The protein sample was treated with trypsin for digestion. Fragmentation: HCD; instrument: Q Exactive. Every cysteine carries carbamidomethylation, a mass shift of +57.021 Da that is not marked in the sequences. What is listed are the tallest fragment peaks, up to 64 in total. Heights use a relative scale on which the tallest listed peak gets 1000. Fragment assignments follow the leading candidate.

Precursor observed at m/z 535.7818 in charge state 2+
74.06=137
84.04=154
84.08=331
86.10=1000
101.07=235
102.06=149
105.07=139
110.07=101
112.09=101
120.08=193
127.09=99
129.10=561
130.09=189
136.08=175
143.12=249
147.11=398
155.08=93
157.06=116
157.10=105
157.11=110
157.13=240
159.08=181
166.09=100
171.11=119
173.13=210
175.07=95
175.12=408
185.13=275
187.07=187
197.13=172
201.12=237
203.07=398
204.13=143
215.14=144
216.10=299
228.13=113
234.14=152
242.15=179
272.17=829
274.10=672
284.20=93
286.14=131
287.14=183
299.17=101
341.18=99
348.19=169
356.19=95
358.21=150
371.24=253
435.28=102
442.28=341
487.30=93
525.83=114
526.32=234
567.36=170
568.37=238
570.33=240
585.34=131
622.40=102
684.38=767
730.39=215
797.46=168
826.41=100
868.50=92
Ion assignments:
mz,ion
84.04,imm Q-NH3
86.10,imm L/I
101.07,imm Q
112.09,imm R-NH3
157.11,y1-H2O
175.07,a2
175.12,y1
203.07,b2
272.17,y2
274.10,b3
299.17,internal ALN
356.19,internal LNQ
371.24,y3
442.28,y4
570.33,y5
684.38,y6
797.46,y7
868.50,y8
Putative IDs:
1. SDALNQAVPR	99%
Chemical formula: C44H75N15O16; Calculated monoisotopic mass: 1069.5516 Da; Intensity explained: 43%; Precursor neutral mass: 1069.549 Da; Specificity: one end was not made by the enzyme